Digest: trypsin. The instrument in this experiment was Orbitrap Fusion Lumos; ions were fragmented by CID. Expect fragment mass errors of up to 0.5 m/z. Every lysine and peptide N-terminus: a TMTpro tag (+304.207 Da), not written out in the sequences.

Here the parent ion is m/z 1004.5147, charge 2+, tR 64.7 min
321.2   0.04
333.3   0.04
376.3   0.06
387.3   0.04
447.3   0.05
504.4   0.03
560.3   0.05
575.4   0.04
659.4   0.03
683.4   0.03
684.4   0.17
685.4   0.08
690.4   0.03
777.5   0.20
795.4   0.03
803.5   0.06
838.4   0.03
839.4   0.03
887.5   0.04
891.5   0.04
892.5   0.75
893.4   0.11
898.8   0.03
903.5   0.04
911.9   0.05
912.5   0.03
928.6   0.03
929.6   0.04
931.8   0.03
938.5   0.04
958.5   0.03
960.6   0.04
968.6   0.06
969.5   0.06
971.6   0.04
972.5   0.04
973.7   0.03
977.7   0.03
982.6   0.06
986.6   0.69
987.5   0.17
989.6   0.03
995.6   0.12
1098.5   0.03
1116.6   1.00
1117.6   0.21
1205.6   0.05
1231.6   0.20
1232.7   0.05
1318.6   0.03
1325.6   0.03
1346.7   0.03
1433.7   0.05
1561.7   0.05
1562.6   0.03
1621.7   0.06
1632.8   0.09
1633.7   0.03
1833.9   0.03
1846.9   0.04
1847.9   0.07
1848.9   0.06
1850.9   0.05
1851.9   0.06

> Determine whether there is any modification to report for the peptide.
No, nothing to report.

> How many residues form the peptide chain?
Residue count: 17.

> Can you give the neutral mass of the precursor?
That works out to 2007.015 Da: (m/z − 1.00728) × 2.

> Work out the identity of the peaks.
376.3 (b1); 387.3 (y3); 447.3 (b2); 504.4 (b3); 575.4 (b4); 690.4 (y6); 777.5 (b6); 803.5 (y7); 892.5 (b7); 893.4 (b7 M+1); 971.6 (b8-18); 989.6 (b8); 995.6 (precursor-18^2); 1098.5 (y10-18); 1116.6 (y10); 1117.6 (y10 M+1); 1205.6 (b10); 1231.6 (y11); 1232.7 (y11 M+1); 1318.6 (b11); 1346.7 (y12); 1433.7 (y13); 1561.7 (y15); 1562.6 (y15 M+1); 1621.7 (b14); 1632.8 (y16); 1633.7 (y16 M+1); 1833.9 (b16)

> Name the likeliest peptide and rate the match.
AAGASDDPSEITSDVLR
Estimated probability: 0.99

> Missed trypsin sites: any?
Zero.

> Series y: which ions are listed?
y3, y6, y7, y10, y11, y12, y13, y15 and y16.

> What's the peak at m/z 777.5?
You are looking at b6 at m/z 777.5, which corresponds to the first 6 residues (AAGASD), charge 1+.